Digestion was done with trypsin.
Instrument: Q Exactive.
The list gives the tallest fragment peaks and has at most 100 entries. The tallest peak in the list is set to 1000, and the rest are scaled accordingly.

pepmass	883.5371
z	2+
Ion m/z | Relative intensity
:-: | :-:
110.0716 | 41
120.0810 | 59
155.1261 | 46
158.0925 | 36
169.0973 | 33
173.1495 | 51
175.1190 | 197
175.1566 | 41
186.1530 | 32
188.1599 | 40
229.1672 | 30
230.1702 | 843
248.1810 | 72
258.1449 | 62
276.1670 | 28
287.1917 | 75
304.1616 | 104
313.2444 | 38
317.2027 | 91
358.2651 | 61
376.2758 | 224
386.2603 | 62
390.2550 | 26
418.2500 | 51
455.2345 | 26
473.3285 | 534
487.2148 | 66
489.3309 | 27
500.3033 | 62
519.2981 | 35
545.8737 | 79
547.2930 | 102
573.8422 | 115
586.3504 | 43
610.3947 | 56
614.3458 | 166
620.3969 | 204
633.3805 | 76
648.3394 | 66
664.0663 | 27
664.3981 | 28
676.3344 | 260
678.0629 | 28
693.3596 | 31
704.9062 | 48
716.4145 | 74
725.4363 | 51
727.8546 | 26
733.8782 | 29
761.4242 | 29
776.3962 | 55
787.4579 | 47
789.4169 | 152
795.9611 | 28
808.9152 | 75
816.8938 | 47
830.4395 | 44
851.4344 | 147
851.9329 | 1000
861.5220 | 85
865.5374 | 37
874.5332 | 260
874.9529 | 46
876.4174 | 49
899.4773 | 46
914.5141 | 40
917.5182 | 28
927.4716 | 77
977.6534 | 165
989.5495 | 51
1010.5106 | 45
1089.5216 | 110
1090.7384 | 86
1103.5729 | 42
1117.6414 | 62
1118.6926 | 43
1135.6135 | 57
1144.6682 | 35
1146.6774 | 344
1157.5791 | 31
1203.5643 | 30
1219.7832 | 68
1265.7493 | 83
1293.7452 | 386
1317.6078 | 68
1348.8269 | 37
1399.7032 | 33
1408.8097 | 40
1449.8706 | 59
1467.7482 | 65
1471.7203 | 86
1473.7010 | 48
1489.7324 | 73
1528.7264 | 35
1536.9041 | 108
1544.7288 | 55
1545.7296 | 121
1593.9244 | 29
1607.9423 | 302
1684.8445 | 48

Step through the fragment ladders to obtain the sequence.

Precursor m/z 883.5371, charge 2+, neutral mass 1765.060 Da.

y ladder as read from the C-terminus, with water plus a proton (19.018) as the base:
y1 376.2758: +357.2580 = K(+229.16)
y2 473.3285: +97.0527 = P
y3 620.3969: +147.0684 = F
y4 977.6534: +357.2565 = K(+229.16)
y5 1090.7384: +113.0850 = L/I
y6 1219.7832: +129.0448 = E
y7 1348.8269: +129.0437 = E
y8 1449.8706: +101.0437 = T
From the last y ion to the whole peptide (MH+): 316.20 = S with the terminal +229.16

The b series goes from the N-terminus, and its starting value is a proton (1.007):
b1 317.2027: +316.1954 = S with the terminal +229.16
b2 418.2500: +101.0473 = T
b3 547.2930: +129.0430 = E
b4 676.3344: +129.0414 = E
b5 789.4169: +113.0825 = L/I
b6 1146.6774: +357.2605 = K(+229.16)
b7 1293.7452: +147.0678 = F
From the last b ion up to MH+ less water: 454.31 = perhaps K(+229.16) + P (order unknown)

Record: peptide [TMT6plex]-STEEIK[TMT6plex]FPK[TMT6plex], matched; mass 1765.059 Da, calculated. The steps do not tell L from I, so the letters chosen there are not shown by the ladders.

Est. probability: 99%
Fragment ions: 120.0810 is Imm-F | 230.1702 is tag ion | 317.2027 is b_1 | 358.2651 is y_1-H2O | 376.2758 is y_1 | 390.2550 is a_2 | 418.2500 is b_2 | 473.3285 is y_2 | 489.3309 is y_4++ | 519.2981 is a_3 | 545.8737 is y_5++ | 547.2930 is b_3 | 573.8422 is b_6++ | 610.3947 is y_6++ | 620.3969 is y_3 | 648.3394 is a_4 | 676.3344 is b_4 | 725.4363 is y_8++ | 761.4242 is a_5 | 789.4169 is b_5 | 874.5332 is precursor-H2O++ | 977.6534 is y_4 | 1090.7384 is y_5 | 1146.6774 is b_6 | 1219.7832 is y_6 | 1265.7493 is a_7 | 1293.7452 is b_7 | 1348.8269 is y_7 | 1449.8706 is y_8